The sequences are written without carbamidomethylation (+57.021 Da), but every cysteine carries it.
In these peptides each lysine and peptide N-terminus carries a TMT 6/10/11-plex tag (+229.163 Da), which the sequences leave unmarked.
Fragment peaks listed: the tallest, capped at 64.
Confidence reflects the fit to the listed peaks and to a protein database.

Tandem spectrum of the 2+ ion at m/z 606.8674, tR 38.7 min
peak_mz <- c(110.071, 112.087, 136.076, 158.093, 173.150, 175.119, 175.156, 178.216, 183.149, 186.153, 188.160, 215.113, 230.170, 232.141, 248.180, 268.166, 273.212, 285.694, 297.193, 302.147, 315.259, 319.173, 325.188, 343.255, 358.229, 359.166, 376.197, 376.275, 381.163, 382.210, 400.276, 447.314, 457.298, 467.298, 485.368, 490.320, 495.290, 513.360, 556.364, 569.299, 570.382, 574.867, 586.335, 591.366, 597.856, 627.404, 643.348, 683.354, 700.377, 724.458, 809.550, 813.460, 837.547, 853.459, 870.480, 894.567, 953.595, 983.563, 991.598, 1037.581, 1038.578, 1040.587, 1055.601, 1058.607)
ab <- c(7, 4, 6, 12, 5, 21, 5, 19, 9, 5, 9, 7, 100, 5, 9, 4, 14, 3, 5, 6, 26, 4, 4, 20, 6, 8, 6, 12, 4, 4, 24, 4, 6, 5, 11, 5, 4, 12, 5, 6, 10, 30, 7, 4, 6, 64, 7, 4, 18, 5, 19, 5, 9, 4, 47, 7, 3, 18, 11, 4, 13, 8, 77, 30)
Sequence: LGLGGPIGSGR
Match probability: 0.99
PTMs: only the fixed ones; Elemental formula: C50[13C]4H94N15[15N]O15; Calculated mass: 1211.7189 Da; Mass error: +1.1 ppm; Explained intensity: 58%; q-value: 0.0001; From protein: Epimerase family protein SDR39U1 (Sdr39u1, Q5M8N4); Species: Mus musculus
Peak identities: 175.119 y1; 232.141 y2; 319.173 y3; 376.197 y4; 586.335 y6; 643.348 y7; 700.377 y8; 813.460 y9; 870.480 y10; 343.255 b1; 400.276 b2; 513.360 b3; 570.382 b4; 627.404 b5; 724.458 b6; 837.547 b7; 894.567 b8; 158.093 y1-NH3; 215.113 y2-NH3; 302.147 y3-NH3; 359.166 y4-NH3; 569.299 y6-NH3; 683.354 y8-NH3; 853.459 y10-NH3; 315.259 a1; 485.368 a3; 809.550 a7; 597.856 precursor-H2O++; 268.166 internal GPI; 325.188 internal LGGP; 112.087 immonium R-NH3; 230.170 cleaved tag

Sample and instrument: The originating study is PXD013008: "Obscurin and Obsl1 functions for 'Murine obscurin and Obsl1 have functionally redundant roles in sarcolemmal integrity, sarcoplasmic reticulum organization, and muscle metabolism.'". The sample was obtained from Mus musculus. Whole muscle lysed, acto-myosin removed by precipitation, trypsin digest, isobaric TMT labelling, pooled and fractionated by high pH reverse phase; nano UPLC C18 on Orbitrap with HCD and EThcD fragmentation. Conditions of this sample: run type: fraction series; material: soleus muscle. Peptides were produced with trypsin as the protease. Spectra were recorded on LTQ Orbitrap Elite using HCD fragmentation.